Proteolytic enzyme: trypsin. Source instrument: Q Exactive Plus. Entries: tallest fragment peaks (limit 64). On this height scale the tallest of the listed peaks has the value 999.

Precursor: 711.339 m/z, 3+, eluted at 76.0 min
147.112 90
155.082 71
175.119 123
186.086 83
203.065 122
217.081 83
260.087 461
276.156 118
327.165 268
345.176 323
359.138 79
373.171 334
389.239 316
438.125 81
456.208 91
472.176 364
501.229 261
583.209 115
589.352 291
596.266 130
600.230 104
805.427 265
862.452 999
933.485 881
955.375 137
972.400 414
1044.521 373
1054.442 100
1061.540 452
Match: SDGIQGGNNEVQAGSESIIEK [almost certain]
Calculated mass: 2131.0029 Da
Explained intensity: 81%
Bond coverage: 13 of 20
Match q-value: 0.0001
Measured neutral mass: 2130.995 Da
Stretches of unproven order: S1-D2, G6-E10, S15-E16, S17-I18
Fragment matches: y1 = 147.112; internal QG = 186.086; b2 = 203.065; internal SE = 217.081; b3 = 260.087; y2 = 276.156; a4 = 345.176; b4 = 373.171; y3 = 389.239; b5 = 501.229; y5 = 589.352; y7 = 805.427; y8 = 862.452; y9 = 933.485; b10-NH3 = 955.375; b10 = 972.400; y10-NH3 = 1044.521; b11-NH3 = 1054.442; y10 = 1061.540